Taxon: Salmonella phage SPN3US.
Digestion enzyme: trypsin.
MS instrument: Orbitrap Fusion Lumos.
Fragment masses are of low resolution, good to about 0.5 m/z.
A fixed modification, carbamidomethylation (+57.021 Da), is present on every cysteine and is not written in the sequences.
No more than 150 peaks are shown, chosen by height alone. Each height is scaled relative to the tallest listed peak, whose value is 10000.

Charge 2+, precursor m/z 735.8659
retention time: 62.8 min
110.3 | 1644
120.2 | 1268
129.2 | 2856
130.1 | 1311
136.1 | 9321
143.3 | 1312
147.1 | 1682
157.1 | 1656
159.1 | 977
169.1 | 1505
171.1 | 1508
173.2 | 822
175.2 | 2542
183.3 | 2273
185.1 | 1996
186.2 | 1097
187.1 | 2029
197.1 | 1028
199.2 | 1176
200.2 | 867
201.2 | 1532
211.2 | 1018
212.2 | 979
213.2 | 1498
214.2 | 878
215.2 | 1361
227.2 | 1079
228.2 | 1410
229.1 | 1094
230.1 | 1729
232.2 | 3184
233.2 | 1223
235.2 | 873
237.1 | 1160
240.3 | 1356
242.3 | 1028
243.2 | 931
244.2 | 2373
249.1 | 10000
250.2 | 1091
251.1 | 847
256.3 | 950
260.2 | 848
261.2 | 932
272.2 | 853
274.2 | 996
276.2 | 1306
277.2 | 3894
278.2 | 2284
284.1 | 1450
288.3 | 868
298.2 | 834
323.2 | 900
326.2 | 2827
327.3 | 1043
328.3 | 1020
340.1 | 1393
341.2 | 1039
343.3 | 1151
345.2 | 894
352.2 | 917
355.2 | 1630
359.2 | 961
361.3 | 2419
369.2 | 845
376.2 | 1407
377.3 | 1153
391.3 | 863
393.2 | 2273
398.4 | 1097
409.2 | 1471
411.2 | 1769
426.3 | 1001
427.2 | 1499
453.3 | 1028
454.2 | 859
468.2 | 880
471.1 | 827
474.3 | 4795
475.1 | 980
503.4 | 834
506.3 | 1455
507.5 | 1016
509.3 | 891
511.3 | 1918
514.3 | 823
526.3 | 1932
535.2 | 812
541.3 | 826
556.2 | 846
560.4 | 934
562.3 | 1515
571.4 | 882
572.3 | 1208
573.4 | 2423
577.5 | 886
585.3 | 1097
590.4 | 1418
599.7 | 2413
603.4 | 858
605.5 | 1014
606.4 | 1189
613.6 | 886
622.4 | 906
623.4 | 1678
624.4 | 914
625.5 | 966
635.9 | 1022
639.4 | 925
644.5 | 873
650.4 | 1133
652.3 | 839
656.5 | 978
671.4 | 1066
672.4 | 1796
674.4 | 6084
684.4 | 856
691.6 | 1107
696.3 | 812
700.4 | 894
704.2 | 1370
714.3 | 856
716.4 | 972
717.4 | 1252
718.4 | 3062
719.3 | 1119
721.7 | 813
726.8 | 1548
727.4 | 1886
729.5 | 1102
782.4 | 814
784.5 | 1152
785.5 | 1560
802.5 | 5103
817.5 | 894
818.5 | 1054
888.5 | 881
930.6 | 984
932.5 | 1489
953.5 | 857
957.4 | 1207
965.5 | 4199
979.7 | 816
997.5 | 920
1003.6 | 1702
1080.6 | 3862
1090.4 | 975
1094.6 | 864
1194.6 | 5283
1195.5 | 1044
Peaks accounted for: {"175.2": "y1", "232.2": "y2", "361.3": "y3", "474.3": "y4", "573.4": "y5", "674.4": "y6", "802.5": "y7", "965.5": "y8", "1080.6": "y9", "1194.6": "y10", "277.2": "b2", "391.3": "b3", "506.3": "b4", "997.5": "b8", "157.1": "y1-H2O", "652.3": "b5-NH3", "249.1": "a2", "136.1": "imm Y", "475.1": "y4 isotope", "1195.5": "y10 isotope"}
Interpretation: LYNDYQTVLEGR
Match probability: 0.99
Not ruled out: -
Mods: none; Molecular formula: C65H99N17O22; Calculated mass: 1469.7151 Da; Intensity explained: 31%; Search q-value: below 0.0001; Neutral mass: 1469.717 Da